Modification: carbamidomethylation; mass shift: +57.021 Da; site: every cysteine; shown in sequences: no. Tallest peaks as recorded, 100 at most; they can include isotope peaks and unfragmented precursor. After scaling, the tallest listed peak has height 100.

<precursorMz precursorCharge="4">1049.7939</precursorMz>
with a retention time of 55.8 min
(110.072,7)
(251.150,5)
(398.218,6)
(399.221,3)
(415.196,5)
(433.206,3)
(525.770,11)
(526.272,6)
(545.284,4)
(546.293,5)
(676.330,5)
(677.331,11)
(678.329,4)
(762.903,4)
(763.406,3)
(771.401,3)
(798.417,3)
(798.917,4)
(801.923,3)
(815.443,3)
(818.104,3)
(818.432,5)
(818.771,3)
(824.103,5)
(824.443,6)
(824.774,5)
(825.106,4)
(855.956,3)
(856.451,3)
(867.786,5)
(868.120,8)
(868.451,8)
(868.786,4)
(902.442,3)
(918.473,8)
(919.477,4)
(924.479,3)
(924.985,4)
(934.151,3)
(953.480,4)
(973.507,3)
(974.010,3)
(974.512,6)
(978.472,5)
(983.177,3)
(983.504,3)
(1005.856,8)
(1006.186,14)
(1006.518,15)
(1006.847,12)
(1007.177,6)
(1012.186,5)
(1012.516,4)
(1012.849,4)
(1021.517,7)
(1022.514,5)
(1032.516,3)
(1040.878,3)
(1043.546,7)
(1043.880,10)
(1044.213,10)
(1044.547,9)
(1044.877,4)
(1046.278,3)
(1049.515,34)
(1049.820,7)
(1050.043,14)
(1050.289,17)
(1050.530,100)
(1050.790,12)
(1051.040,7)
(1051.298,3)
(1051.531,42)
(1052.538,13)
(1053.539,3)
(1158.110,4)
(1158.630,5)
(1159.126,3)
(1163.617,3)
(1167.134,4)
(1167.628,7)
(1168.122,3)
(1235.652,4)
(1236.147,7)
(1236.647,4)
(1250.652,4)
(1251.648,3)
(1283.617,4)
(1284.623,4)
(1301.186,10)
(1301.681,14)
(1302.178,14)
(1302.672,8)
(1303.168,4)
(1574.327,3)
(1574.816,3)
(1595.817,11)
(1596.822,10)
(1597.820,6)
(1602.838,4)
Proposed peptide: GSRKWNYIYDKLSVHVTALTHMPTFSIPGTLESGHPR
P(correct): 0.99
Precursor mass error: +0.9 ppm; Explained intensity: 32%; Bond coverage: 11 of 36; Source protein: Sialic acid-binding Ig-like lectin 12 (SIGLEC12, Q96PQ1); Species: Homo sapiens; Order not fixed by the main ion series: G1-D10, K11-L12, S13-V14, V16-T20, P23-F25, G29-R37
What each peak is: 110.072: imm(H) | 433.206: internal PTFS | 525.770: y10 2+ | 526.272: y10 2+ iso1 | 546.293: internal PTFSI | 762.903: b12 2+ | 763.406: b12 2+ iso1 | 798.417: y15 2+ | 798.917: y15 2+ iso1 | 824.103: b21 3+ | 824.443: b21 3+ iso1 | 824.774: b21 3+ iso2 | 825.106: b21 3+ iso3 | 855.956: b14 2+ | 856.451: b14 2+ iso1 | 867.786: b22 3+ | 868.120: b22 3+ iso1 | 868.451: b22 3+ iso2 | 868.786: b22 3+ iso3 | 924.479: b15 2+ | 924.985: b15 2+ iso1 | 953.480: y9 | 1032.516: y10-H2O | 1158.110: b20-H2O 2+ | 1163.617: y11 | 1167.134: b20 2+ | 1167.628: b20 2+ iso1 | 1168.122: b20 2+ iso2 | 1235.652: b21 2+ | 1236.147: b21 2+ iso1 | 1236.647: b21 2+ iso2 | 1250.652: y12 | 1251.648: y12 iso1 | 1283.617: b10 | 1284.623: b10 iso1 | 1301.186: b22 2+ | 1301.681: b22 2+ iso1 | 1302.178: b22 2+ iso2 | 1302.672: b22 2+ iso3 | 1595.817: y15 | 1596.822: y15 iso1 | 1597.820: y15 iso2

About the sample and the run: Source species: Homo sapiens. Cleavage enzyme: trypsin. For these spectra the fragmentation method was HCD.